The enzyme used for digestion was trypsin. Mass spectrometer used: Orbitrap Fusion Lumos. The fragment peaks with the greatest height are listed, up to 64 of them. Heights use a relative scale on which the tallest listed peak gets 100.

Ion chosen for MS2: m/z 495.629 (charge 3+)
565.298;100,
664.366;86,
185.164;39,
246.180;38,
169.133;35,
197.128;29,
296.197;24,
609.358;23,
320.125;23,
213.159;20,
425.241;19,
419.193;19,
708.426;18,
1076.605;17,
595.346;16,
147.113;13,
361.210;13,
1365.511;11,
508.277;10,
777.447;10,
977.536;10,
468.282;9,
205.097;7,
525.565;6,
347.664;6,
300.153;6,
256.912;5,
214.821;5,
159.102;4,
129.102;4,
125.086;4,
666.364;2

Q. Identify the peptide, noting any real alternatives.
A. VLPVVEAIVGFDVK - confident

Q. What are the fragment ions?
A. 129.102 (y_1-H2O), 147.113 (y_1), 169.133 (int. PV-CO), 185.164 (a_2), 197.128 (int. PV), 205.097 (int. GF), 213.159 (b_2), 246.180 (y_2), 296.197 (int. PVV), 300.153 (int. VEA), 320.125 (int. GFD), 361.210 (y_3), 419.193 (int. VGFD), 425.241 (int. PVVE), 508.277 (y_4), 565.298 (y_5), 609.358 (int. PVVEAI), 664.366 (y_6), 708.426 (b_7), 777.447 (y_7), 977.536 (y_9), 1076.605 (y_10)

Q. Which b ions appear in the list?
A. b2 and b7.

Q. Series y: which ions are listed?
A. y1, y2, y3, y4, y5, y6, y7, y9 and y10.